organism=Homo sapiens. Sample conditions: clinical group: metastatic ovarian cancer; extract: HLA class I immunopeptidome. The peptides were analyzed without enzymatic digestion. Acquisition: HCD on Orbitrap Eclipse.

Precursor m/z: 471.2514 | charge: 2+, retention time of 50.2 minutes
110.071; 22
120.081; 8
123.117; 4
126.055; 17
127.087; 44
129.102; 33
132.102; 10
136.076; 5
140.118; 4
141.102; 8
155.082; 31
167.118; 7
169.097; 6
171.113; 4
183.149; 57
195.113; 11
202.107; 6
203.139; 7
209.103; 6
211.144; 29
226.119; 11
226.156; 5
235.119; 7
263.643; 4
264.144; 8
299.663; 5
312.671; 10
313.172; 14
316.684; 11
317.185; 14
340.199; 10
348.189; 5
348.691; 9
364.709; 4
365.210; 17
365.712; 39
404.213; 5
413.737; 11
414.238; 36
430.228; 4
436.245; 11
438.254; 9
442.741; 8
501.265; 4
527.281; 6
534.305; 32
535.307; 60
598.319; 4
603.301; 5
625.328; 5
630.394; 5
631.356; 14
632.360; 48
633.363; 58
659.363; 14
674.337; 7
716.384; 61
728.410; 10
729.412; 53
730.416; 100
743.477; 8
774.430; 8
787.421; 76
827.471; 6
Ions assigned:
132.102: y1 +L
317.185: y3 +AN
659.363: y5 +WR
716.384: y6 +G
787.421: y7 +A
442.741: y8++ +P
155.082: b2 +GP
226.119: b3 +A
127.087: a2
Candidates, best first:
1) GPAGWRANL | 0.99
Modified residues: none | Precursor mass error: +0.4 ppm | Explained intensity: 23% | Backbone bonds with an ion: 6 of 8